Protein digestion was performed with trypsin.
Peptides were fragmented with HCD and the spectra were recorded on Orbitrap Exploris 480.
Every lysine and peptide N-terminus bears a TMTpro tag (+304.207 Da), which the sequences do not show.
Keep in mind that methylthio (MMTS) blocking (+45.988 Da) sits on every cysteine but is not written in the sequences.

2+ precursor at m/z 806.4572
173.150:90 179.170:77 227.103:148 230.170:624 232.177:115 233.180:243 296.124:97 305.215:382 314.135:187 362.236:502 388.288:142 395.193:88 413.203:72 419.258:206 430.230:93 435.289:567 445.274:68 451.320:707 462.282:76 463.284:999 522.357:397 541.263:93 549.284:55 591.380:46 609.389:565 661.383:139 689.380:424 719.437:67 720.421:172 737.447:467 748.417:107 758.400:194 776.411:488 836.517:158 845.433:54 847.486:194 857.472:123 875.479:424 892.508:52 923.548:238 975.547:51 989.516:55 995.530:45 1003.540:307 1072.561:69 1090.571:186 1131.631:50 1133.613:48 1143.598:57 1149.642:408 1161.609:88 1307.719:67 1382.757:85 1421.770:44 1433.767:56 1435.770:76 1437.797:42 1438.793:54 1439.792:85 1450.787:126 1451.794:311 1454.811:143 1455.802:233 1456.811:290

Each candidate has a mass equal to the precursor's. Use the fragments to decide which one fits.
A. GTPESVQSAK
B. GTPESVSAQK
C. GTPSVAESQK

The answer is A. b and y ions matched to peaks: 16 for A, 12 for B and 5 for C.

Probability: 99%
Assignments:
internal-PE: 227.103
internal-PES-H2O: 296.124
intact tag: 305.215
internal-PES: 314.135
b1: 362.236
internal-PESV: 413.203
a2: 435.289
b2-H2O: 445.274
y1: 451.320
y6^2: 462.282
b2: 463.284
y2: 522.357
internal-PESVQ: 541.263
y3-H2O: 591.380
y3: 609.389
a4: 661.383
b4: 689.380
y4-H2O: 719.437
y4-NH3: 720.421
y4: 737.447
a5: 748.417
b5-H2O: 758.400
b5: 776.411
y5: 836.517
a6: 847.486
b6-H2O: 857.472
b6: 875.479
y6: 923.548
a7: 975.547
b7: 1003.540
b8-H2O: 1072.561
b8: 1090.571
y8-H2O: 1131.631
a9: 1133.613
b9-H2O: 1143.598
y8: 1149.642
b9: 1161.609